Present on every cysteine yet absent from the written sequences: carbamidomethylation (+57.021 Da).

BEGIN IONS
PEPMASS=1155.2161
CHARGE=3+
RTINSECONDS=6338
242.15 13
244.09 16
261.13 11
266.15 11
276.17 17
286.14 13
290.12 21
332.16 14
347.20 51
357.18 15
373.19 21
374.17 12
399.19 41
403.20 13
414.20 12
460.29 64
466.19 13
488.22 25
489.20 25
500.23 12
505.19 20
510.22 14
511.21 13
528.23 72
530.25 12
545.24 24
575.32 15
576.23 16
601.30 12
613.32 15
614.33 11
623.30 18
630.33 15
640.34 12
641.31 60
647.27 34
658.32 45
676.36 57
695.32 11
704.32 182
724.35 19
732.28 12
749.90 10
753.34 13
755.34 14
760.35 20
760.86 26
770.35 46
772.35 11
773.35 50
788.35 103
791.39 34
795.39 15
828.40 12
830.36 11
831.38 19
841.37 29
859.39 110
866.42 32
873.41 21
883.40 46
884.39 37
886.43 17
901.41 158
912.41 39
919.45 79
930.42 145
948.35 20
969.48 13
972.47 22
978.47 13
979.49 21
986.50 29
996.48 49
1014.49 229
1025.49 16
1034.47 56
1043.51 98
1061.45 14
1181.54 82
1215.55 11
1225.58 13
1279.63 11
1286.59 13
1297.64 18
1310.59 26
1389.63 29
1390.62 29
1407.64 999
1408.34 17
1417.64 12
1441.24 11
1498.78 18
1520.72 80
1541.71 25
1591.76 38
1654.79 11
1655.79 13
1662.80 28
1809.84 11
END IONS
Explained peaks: 276.17 y2 +TR, 347.20 y3 +A, 460.29 y4 +I, 575.32 y5 +D, 676.36 y6 +T, 791.39 y7 +D, 919.45 y8 +Q, 1034.47 y9 +D, 1181.54 y10 +F, 1310.59 y11 +E, 1407.64 y12 +P, 704.32 y12++, 1520.72 y13 +I, 760.86 y13++, 1591.76 y14 +A, 1662.80 y15 +A, 1809.84 y16 +M(ox), 1225.58 y22++, 373.19 b3 +MLQ, 488.22 b4 +D, 545.24 b5 +G, 658.32 b6 +I, 773.35 b7 +D, 830.36 b8 +G, 901.41 b9 +A, 1014.49 b10 +I, 1297.64 b13 +PSV, 1541.71 b15 +DE, 1654.79 b16 +L, 1389.63 y12-H2O, 1390.62 y12-NH3, 695.32 y12-H2O++, 755.34 b7-H2O, 883.40 b9-H2O, 996.48 b10-H2O, 1279.63 b13-H2O, 873.41 a9, 986.50 a10, 242.15 int. LQ, 244.09 int. QD, 261.13 int. LM(ox), 286.14 int. DGI, 290.12 int. M(ox)AA, 332.16 int. LM(ox)A, 357.18 int. LQD, 374.17 int. PEF, 399.19 int. PSVD, 403.20 int. LM(ox)AA, 414.20 int. LQDG, 489.20 int. PEFD, 505.19 int. DELM(ox), 528.23 int. PSVDE, 641.31 int. PSVDEL, 1655.79 b16 M+1
First choice: MLQDGIDGAIPSVDELM(ox)AAIPEFDQDTDIATR
Certainty: almost certain
Other contenders: none close
Modified residues: oxidation on M17 | Elemental formula: C147H235N37O55S2 | Theoretical neutral mass: 3462.6171 Da | Intensity explained: 72% | Protein match: transketolase (Esi_0002_0327, D7FQF5) | Neutral mass: 3462.626 Da | Order not fixed by the main ion series: M1-Q3, P11-V13, D14-E15, T31-R32

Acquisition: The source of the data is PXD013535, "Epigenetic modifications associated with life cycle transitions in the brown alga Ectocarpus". Source organism: Ectocarpus siliculosus. The sample: strain: Ec32; material: histones from isolated nuclei; extract: acid-extracted histones, SDS-PAGE gel band, protease digest. The proteins were cleaved with trypsin. The instrument in this experiment was Q Exactive HF-X; ions were fragmented by HCD.